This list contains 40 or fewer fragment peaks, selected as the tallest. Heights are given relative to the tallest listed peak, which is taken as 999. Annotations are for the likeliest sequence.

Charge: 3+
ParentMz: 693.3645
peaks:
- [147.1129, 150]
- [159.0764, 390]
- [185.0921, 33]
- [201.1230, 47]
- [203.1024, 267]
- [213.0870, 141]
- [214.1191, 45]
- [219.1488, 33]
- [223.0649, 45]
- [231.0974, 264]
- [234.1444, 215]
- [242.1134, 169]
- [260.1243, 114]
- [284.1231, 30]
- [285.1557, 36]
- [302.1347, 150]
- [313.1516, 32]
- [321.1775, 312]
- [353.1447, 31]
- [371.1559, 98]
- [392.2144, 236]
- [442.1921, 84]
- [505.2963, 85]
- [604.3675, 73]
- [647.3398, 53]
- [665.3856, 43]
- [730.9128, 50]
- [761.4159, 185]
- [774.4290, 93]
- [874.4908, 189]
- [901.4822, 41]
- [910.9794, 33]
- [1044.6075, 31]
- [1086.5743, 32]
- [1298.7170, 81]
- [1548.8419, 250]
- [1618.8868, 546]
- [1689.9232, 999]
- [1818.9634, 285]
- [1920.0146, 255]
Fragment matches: y1 +K 147.1129, y2 +S 234.1444, y3 +S 321.1775, y4 +A 392.2144, y5 +I 505.2963, y6 +V 604.3675, y12++ 665.3856, y13++ +M 730.9128, y14++ +S 774.4290, y15 +A 1618.8868, y16 +A 1689.9232, y17 +E 1818.9634, y18 +T 1920.0146, b2 +SA 159.0764, b3 +T 260.1243, y10-NH3 1086.5743, b3-H2O 242.1134, b4-H2O 371.1559, b5-H2O 442.1921, int TE-CO 203.1024, int TE-H2O 213.0870, int TE 231.0974, int ATE-H2O 284.1231, int ATE 302.1347
Putative peptide: SATEAASMILRIDDVIASSK (0.99)
Formula: C87H152N24O32S
Theoretical neutral mass: 2077.0725 Da
Error: -0.4 ppm
Cleavages seen: 13 of 19
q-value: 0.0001
Taxon: Nitrososphaera viennensis
Precursor neutral mass: 2077.072 Da
Order not shown by the fragments: S1-A2, I9-D14

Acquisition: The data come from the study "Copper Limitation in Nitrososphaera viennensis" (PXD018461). Source organism: Nitrososphaera viennensis EN76. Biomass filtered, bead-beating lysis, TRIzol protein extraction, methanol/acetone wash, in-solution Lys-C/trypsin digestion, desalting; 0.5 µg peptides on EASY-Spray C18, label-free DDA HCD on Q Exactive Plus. Sample details: strain: EN76; material: cells; treatment: copper limitation (TETA chelator); time: 13 days; extract: TRIzol protein extract. Cleavage enzyme: trypsin. Analysis was carried out on Q Exactive Plus. Peaks come from MaxQuant's processed lists, in which most multiply charged fragments are given as 1+.